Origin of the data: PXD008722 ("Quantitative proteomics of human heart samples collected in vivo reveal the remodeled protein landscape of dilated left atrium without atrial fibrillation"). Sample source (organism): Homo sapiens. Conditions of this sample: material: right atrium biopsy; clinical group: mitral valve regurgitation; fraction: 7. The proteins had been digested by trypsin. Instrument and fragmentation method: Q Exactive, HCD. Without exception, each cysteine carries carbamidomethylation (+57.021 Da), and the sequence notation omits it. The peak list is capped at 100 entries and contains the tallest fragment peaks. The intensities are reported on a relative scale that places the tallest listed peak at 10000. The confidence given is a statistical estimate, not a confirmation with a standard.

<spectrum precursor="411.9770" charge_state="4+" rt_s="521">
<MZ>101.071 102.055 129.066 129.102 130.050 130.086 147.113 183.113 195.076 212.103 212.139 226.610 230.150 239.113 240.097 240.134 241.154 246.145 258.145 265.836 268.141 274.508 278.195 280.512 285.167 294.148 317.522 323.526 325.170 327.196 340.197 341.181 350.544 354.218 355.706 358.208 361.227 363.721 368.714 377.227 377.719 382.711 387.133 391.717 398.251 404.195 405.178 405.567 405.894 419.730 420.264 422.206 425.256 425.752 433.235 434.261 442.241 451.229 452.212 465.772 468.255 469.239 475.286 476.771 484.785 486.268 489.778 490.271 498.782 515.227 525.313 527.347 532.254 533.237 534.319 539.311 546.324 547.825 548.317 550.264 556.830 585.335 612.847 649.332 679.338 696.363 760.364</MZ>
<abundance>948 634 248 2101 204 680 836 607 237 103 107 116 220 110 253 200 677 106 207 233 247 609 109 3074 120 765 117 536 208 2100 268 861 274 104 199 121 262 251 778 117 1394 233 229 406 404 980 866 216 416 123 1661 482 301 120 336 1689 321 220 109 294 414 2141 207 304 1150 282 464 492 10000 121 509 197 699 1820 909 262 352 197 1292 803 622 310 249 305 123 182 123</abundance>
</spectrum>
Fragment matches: 101.071 [imm Q], 102.055 [imm E], 129.102 [y(1)-H2O], 130.086 [y(1)-NH3], 147.113 [y(1)], 230.150 [y(2)-CH4SO], 294.148 [y(2)], 325.170 [y(5)++], 327.196 [b(5)++], 341.181 [KPD internal], 358.208 [y(3)-CH4SO], 368.714 [b(6)-H2O++], 377.719 [b(6)++], 404.195 [y(3)-H2O], 405.178 [y(3)-NH3], 422.206 [y(3)], 425.256 [b(7)-H2O++], 425.752 [b(7)-NH3++], 434.261 [b(7)++], 486.268 [y(4)-CH4SO], 489.778 [b(8)-H2O++], 490.271 [b(8)-NH3++], 498.782 [b(8)++], 532.254 [y(4)-H2O], 533.237 [y(4)-NH3], 539.311 [b(9)-H2O++], 548.317 [b(9)++], 550.264 [y(4)], 585.335 [y(5)-CH4SO], 649.332 [y(5)], 760.364 [y(6)-H2O]
ID: RRKPDTIEVQQM[Oxidation]K
Confidence: high
Other candidates: none found
Explained intensity: 60%; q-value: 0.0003; Measured neutral mass: 1643.879 Da